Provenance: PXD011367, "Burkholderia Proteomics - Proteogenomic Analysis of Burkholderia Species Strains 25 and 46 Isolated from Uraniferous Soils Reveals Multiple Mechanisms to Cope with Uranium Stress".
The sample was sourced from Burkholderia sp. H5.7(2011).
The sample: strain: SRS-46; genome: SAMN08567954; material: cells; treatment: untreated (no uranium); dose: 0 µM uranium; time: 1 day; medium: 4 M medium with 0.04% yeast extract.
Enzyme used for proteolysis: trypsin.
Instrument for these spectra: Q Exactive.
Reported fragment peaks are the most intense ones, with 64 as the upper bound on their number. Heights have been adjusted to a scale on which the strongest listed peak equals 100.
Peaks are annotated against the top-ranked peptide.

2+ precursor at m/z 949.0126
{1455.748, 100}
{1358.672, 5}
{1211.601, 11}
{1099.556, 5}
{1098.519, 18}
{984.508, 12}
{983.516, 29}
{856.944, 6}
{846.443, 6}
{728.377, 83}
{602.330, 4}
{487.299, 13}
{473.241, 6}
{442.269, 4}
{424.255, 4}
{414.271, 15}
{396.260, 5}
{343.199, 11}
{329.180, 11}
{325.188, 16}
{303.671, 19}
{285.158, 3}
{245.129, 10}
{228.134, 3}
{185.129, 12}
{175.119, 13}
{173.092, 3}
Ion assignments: y1 at 175.12, y4 at 487.30, y5 at 602.33, y7 at 846.44, y8 at 983.52, y9 at 1098.52, y10 at 1211.60, y11 at 1358.67, y12 at 1455.75, y12²⁺ at 728.38, y15²⁺ at 856.94, b2 at 185.13, b4 at 343.20, b5 at 442.27, b4-H2O at 325.19, b5-H2O at 424.26, a5 at 414.27, int AT at 173.09, int PF at 245.13, int ATGV at 329.18, int PFLD at 473.24
Peptide: LATGVPFLDHMLDQIAR
Probability: 99%
Mods: none; Molecular formula: C85H137N23O24S; Theoretical neutral mass: 1895.9928 Da; Share of listed intensity explained: 89%; Bonds covered: 11 of 16; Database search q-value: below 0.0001; Neutral mass: 1896.011 Da; Residues the ladder does not order: L1-A2, T3-G4, M11-L12, Q14-A16